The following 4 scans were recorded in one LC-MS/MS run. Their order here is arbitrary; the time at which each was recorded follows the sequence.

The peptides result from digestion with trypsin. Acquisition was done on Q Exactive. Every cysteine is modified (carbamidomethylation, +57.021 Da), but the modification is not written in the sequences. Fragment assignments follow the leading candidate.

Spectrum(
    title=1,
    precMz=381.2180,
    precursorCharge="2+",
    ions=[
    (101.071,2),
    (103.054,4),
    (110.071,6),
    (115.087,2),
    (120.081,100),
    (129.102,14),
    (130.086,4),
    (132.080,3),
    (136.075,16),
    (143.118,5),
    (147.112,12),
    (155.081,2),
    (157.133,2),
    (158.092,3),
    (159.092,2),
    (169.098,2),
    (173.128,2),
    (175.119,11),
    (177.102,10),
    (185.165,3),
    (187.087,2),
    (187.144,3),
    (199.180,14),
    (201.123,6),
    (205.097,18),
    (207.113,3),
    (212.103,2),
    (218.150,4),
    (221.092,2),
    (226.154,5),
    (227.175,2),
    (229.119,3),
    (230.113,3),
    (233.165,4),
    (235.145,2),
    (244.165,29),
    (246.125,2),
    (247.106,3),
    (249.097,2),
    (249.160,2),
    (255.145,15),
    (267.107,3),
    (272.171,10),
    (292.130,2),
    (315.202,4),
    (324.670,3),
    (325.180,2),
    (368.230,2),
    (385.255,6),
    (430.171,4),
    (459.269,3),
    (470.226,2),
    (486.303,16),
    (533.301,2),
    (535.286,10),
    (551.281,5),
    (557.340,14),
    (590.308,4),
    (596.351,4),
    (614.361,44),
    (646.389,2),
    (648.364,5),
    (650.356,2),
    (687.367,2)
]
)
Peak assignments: y1 +R 175.119 | y2 +P 272.171 | y3 +L 385.255 | y4 +T 486.303 | y5 +A 557.340 | y6 +G 614.361 | b2 +FG 205.097 | y1-NH3 158.092 | y2-NH3 255.145 | y3-NH3 368.230 | y6-H2O 596.351 | b2-H2O 187.087 | a2 177.102 | GAT-H2O internal 212.103 | GAT internal 230.113 | immonium F 120.081
Best match: FGATLPR, probability 0.99
Eluted at 33.2 min

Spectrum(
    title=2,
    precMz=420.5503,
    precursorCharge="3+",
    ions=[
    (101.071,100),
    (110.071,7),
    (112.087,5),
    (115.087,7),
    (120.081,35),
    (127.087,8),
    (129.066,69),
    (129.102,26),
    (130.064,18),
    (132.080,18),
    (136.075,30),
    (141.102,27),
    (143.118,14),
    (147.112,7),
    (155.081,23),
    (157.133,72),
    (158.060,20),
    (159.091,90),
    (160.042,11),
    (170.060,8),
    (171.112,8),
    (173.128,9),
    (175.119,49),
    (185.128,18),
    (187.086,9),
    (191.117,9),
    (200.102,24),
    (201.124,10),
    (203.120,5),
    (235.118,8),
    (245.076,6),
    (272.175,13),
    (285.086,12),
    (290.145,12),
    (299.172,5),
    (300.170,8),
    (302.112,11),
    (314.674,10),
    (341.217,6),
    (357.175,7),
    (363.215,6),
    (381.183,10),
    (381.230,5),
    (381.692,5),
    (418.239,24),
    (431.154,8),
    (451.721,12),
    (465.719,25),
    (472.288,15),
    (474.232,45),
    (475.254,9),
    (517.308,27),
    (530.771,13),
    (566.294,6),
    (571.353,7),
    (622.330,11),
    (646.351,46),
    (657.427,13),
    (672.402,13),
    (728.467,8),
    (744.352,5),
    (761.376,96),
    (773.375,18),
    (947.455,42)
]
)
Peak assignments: y1 +R 175.119 | y2 +D 290.145 | y3 +K 418.239 | y4 +V 517.308 | y5 +E 646.351 | y6 +D 761.376 | y7 +W 947.455 | y7++ 474.232 | y8++ +L 530.771 | y9++ +A 566.294 | b2 +GA 129.066 | b3 +A 200.102 | y5-H2O++ 314.674 | y6-NH3 744.352 | y7-NH3++ 465.719 | a2 101.071 | AL-CO internal 157.133 | AL internal 185.128 | DE internal 245.076 | LW-CO internal 272.175 | LW internal 300.170 | WD internal 302.112 | WDE internal 431.154 | immonium R-NH3 112.087 | immonium W 159.091
Best match: GAALWDEVKDR, probability 0.99
Eluted at 43.6 min

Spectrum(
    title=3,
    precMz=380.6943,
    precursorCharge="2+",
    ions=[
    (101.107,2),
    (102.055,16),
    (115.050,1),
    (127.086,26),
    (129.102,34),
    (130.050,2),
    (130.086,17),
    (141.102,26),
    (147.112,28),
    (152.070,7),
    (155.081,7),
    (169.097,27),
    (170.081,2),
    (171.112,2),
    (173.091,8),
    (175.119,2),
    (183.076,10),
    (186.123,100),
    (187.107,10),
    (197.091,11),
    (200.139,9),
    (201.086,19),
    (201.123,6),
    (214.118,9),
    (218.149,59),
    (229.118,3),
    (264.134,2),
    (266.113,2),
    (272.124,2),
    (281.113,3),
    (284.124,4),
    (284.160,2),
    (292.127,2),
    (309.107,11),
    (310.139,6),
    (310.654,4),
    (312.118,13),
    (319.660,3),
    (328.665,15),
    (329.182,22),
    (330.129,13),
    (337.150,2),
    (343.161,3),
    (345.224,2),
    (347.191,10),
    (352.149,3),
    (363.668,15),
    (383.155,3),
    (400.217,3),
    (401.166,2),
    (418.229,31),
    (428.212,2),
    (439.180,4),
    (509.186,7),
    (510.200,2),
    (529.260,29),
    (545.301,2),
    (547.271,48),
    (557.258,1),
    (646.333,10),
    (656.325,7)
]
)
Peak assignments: y1 +K 147.112 | y2 +A 218.149 | y3 +E 347.191 | y4 +A 418.229 | y5 +E 547.271 | y6 +V 646.333 | b2 +NV 214.118 | b3 +E 343.161 | y1-H2O 129.102 | y1-NH3 130.086 | y2-H2O 200.139 | y2-NH3 201.123 | y3-H2O 329.182 | y4-H2O 400.217 | y5-H2O 529.260 | b2-NH3 197.091 | a2 186.123 | EA-CO internal 173.091 | EA-H2O internal 183.076 | EA internal 201.086 | VE internal 229.118 | AEA internal 272.124 | EAE-H2O internal 312.118 | EAE internal 330.129 | EAEA internal 401.166 | immonium K 101.107 | immonium E 102.055
Best match: NVEAEAK, probability 0.99
Eluted at 9.9 min

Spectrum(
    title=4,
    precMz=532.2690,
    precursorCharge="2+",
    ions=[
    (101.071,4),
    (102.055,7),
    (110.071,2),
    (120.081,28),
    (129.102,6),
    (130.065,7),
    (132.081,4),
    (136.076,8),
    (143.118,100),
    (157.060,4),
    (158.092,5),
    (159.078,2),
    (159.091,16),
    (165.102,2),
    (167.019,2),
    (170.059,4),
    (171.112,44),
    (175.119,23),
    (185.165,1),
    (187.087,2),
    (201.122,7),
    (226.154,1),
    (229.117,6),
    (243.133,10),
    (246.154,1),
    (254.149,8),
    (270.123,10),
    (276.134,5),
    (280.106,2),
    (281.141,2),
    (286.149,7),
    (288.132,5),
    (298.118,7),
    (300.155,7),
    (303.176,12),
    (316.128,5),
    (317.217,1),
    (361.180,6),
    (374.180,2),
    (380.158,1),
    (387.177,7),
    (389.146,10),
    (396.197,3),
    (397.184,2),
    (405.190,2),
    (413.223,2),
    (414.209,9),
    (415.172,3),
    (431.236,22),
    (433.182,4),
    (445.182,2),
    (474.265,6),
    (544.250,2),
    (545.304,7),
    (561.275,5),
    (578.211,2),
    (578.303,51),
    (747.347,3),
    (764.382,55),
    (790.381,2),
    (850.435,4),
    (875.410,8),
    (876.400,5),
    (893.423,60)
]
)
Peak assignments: y1 +R 175.119 | y2 +Q 303.176 | y3 +Q 431.236 | y4 +F 578.303 | y5 +W 764.382 | y6 +E 893.423 | b2 +AV 171.112 | b3 +E 300.155 | y1-NH3 158.092 | y2-NH3 286.149 | y3-H2O 413.223 | y3-NH3 414.209 | y4-NH3 561.275 | y4-NH3++ 281.141 | y5-NH3++ 374.180 | y6-H2O 875.410 | y6-NH3 876.400 | a2 143.118 | VE-CO internal 201.122 | VE internal 229.117 | FQ internal 276.134 | EW-CO internal 288.132 | EW-H2O internal 298.118 | EW internal 316.128 | immonium Q 101.071 | immonium E 102.055 | immonium F 120.081 | immonium W 159.091
Best match: AVEWFQQR, probability 0.99
Eluted at 47.6 min